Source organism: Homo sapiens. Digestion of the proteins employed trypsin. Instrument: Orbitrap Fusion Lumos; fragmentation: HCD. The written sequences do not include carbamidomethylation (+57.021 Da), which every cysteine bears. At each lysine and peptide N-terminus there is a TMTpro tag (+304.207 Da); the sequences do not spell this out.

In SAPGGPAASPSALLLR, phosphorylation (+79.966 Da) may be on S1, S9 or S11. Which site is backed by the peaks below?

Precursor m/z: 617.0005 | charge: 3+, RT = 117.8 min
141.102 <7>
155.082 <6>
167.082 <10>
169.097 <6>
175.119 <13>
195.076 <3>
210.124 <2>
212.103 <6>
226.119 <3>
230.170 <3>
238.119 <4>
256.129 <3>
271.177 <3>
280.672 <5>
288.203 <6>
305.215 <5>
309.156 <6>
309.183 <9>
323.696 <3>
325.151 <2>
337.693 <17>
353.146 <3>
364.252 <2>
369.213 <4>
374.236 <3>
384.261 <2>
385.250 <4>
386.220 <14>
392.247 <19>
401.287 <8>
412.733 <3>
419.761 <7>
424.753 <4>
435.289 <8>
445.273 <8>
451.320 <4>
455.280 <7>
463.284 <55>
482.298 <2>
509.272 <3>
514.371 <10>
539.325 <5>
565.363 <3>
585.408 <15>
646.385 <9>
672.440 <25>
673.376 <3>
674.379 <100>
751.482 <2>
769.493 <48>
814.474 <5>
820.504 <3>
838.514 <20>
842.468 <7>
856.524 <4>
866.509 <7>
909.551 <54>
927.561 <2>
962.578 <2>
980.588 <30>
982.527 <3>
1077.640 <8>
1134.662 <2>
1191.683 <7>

Looking at y7 2+ at 385.250, y6 at 672.440 and y7 at 769.493, the match is with S9, not with S11. Ion(s) b1 at 392.247, b2 at 463.284 and b5 at 674.379: match for S9, no match for S1. S9 carries the modification: SAPGGPAAS(+79.97)PSALLLR.

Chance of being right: 0.99
Ion assignments:
674.379,b5
463.284,b2
909.551,y9-H3PO4
769.493,y7
980.588,y10-H3PO4
672.440,y6
838.514,y8-H3PO4
392.247,b1
585.408,y5
175.119,y1
514.371,y4
646.385,a5
1077.640,y11-H3PO4
401.287,y3
445.273,b2-H2O
435.289,a2
1191.683,y13-H3PO4
141.102,internal-AP-CO
419.761,y8-H3PO4 2+
842.468,b7
455.280,y9-H3PO4 2+
309.156,internal-PGGP
288.203,y2
155.082,internal-PG
212.103,internal-PGG
169.097,internal-AP
539.325,y11-H3PO4 2+
305.215,whole tag
814.474,a7
238.119,internal-PSA-H2O
369.213,internal-PSAL
385.250,y7 2+
982.527,b9-H3PO4
256.129,internal-PSA
226.119,internal-APG
271.177,y2-NH3
482.298,internal-PSALL
384.261,y3-NH3
751.482,y7-H2O
1134.662,y12-H3PO4
364.252,a1